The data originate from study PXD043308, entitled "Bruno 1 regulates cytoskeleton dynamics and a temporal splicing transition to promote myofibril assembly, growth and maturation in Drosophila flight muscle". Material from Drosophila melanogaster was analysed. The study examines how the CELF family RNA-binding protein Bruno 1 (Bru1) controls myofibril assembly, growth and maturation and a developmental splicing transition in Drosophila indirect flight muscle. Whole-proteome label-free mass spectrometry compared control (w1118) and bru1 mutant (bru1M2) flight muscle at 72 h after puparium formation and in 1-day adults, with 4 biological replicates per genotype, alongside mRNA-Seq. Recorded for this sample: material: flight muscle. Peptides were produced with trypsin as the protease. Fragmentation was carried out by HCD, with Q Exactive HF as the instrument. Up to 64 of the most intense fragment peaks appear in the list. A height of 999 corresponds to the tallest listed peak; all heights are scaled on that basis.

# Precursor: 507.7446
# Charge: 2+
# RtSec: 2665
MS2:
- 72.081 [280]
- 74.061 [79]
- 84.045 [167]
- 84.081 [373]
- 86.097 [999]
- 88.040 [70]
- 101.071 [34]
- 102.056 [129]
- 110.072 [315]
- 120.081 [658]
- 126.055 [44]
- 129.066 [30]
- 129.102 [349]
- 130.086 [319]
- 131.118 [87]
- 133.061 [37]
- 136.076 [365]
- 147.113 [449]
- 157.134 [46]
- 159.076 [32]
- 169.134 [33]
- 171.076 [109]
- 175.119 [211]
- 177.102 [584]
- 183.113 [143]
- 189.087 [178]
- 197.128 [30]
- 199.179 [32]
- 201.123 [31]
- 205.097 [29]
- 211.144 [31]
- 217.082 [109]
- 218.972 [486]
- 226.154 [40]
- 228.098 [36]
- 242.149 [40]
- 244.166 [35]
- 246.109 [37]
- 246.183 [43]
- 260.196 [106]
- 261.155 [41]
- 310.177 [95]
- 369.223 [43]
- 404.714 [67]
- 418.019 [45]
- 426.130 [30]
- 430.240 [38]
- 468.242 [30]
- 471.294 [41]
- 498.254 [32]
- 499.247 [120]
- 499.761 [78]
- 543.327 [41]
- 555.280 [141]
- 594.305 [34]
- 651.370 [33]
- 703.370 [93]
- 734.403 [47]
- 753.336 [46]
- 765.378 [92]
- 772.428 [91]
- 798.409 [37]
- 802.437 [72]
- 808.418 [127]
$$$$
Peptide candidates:
1. SEM[Oxidation]DYLLK - good
PTMs: oxidation on M3
Monoisotopic mass: 1013.4739 Da
Matched intensity: 43%
Protein match: RE74585p (Dmel\CG9775, Q9VN39)
Precursor neutral mass: 1013.475 Da
Peaks accounted for: 147.113 = y1 | 260.196 = y2 | 651.370 = y5 | 798.409 = y6 | 217.082 = b2 | 129.102 = y1-H2O | 130.086 = y1-NH3 | 189.087 = a2 | 426.130 = int. M[Oxidation]DY | 84.045 = immonium E-H2O | 84.081 = immonium K-NH3 | 86.097 = immonium L/I | 88.040 = immonium D | 102.056 = immonium E | 136.076 = immonium Y